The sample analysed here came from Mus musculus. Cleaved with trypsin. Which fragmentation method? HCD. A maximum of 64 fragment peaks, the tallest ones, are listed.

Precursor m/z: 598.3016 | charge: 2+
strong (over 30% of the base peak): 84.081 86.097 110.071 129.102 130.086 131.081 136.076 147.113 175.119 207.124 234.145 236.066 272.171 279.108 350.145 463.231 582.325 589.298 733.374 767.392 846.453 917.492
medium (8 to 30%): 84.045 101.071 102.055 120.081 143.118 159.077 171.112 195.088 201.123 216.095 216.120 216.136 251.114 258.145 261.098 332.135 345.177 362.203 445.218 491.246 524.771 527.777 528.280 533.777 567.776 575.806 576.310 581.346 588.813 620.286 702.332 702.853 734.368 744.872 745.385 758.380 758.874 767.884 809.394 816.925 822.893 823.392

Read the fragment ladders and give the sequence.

Since the precursor at m/z 598.3016 has charge 2+, its neutral mass is 1194.589 Da.

Reading the y ions from the C-terminus, with water plus a proton (19.018) as the start:
y1 147.113: +128.095 = K
y2 234.145: +87.032 = S
y3 362.203: +128.058 = Q
y4 491.246: +129.043 = E
y5 620.286: +129.040 = E
y6 733.374: +113.088 = L/I
y7 846.453: +113.079 = L/I
y8 917.492: +71.039 = A
Taking the last y ion from MH+ leaves 278.10 = a mass that would fit D + Y, or F + M

The b series goes from the N-terminus, and its starting value is a proton (1.007):
b2 279.108: +278.101 = a mass that would fit D + Y, or F + M
b3 350.145: +71.037 = A
b4 463.231: +113.086 = L/I
b5 576.310: +113.079 = L/I

Result: [278.101]ALLEEQSK, incomplete where a mass is shown. Any L could be I.

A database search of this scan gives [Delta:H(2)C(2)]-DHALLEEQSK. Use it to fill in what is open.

278.101 Da is [Delta:H(2)C(2)]-DH, whose residues add up to 278.102.
Calculated mass 1194.588 Da; observed 1194.589 Da.

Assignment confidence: highly likely
Ions assigned:
84.05 → E-H2O immonium
84.08 → K-NH3 immonium
86.10 → L/I immonium
101.07 → Q immonium
102.06 → E immonium
110.07 → H immonium
129.10 → y1-H2O
130.09 → y1-NH3
147.11 → y1
216.14 → y2-H2O
234.15 → y2
251.11 → a2
261.10 → b2-H2O
279.11 → b2
332.14 → b3-H2O
345.18 → y3-NH3
350.15 → b3
362.20 → y3
445.22 → b4-H2O
463.23 → b4
491.25 → y4
527.78 → y9++
576.31 → b5
589.30 → parent-H2O++
620.29 → y5
733.37 → y6
846.45 → y7
917.49 → y8